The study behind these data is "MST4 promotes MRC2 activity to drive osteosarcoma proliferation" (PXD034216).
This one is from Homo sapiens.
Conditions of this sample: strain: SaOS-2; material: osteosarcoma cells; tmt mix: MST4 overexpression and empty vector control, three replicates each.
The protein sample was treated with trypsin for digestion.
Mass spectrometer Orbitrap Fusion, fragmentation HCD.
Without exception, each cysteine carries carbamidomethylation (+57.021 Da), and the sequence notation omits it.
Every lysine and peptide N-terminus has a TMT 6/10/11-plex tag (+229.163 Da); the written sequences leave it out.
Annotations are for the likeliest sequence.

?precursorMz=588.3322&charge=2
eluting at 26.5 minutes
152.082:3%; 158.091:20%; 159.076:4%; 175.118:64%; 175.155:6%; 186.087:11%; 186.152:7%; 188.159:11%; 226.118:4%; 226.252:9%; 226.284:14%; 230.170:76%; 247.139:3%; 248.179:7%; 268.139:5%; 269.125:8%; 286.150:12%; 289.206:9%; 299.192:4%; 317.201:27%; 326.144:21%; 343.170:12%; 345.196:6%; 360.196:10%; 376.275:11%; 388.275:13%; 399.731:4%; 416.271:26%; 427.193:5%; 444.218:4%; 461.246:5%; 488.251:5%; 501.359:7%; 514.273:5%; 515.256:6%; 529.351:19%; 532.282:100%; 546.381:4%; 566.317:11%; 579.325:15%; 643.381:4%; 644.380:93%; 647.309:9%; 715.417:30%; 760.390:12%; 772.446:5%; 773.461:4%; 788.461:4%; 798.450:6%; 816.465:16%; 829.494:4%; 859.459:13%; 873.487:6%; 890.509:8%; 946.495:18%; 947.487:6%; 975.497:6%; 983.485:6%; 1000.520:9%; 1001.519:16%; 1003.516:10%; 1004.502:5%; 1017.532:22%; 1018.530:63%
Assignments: 175.118: y1 +R; 360.196: y3 +GQ; 461.246: y4 +T; 532.282: y5 +A; 647.309: y6 +D; 760.390: y7 +L; 859.459: y8 +V; 317.201: b1 +S; 416.271: b2 +V; 529.351: b3 +L; 644.380: b4 +D; 715.417: b5 +A; 816.465: b6 +T; 873.487: b7 +G; 158.091: y1-17; 286.150: y2-17; 343.170: y3-17; 444.218: y4-17; 514.273: y5-18; 515.256: y5-17; 798.450: b6-18; 289.206: a1; 388.275: a2; 501.359: a3; 579.325: precursor-18(2+); 159.076: int(TG); 186.087: int(GQ); 230.170: intact tag
Putative peptide: SVLDATGQR, probability 0.99
Chemical formula: C46[13C]4H87N14[15N]O17
Calculated mass: 1174.6509 Da
Mass error: -0.9 ppm
Matched intensity: 65%
Cleavages seen: 8 of 8
Observed mass: 1174.650 Da
Residues whose order the peaks leave open: none